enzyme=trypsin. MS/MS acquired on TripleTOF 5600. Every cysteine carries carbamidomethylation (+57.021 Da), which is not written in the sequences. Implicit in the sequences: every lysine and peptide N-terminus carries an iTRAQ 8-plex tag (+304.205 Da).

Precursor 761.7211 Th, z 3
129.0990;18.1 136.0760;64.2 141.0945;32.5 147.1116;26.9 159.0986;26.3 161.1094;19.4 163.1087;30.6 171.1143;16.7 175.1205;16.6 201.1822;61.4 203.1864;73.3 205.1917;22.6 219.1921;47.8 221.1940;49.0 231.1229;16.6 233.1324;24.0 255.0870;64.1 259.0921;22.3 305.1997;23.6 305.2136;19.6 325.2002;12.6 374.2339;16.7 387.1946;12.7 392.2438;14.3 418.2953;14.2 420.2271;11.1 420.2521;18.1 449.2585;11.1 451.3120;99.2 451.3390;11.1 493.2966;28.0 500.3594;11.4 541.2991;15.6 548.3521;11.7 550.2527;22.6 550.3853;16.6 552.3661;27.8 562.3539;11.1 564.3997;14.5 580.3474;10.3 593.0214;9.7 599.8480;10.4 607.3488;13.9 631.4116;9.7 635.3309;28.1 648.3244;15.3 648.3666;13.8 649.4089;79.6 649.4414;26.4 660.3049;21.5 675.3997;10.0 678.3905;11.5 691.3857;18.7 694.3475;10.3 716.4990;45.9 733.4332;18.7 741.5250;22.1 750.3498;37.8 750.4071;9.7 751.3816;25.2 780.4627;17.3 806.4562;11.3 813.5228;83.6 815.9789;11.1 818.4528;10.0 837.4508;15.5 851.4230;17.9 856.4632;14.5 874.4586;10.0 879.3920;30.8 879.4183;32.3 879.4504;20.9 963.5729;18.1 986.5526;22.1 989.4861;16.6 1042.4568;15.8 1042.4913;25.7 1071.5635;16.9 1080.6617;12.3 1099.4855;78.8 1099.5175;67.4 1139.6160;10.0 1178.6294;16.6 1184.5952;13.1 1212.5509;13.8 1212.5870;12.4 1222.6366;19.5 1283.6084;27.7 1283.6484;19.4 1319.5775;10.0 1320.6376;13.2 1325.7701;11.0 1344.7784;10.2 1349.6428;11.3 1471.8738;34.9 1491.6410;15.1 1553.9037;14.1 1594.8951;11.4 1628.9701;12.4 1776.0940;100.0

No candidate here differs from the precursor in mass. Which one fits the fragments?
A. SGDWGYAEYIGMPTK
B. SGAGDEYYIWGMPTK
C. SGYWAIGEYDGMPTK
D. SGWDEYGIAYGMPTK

It's D: SGWDEYGIAYGMPTK. b and y ions with a match: 6 for A, 6 for B, 6 for C and 12 for D.

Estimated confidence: 99%
Matched peaks: imm Y (136.0760); tag ion (305.2136); b1 (392.2438); b2 (449.2585); y1 (451.3120); y2 (552.3661); a3 (607.3488); y3-H2O (631.4116); b3 (635.3309); y3 (649.4089); y10-NH3^2 (694.3475); y4 (780.4627); b5 (879.4183); b6 (1042.4913); y7 (1071.5635); b7 (1099.4855); b8 (1212.5870); b9 (1283.6084)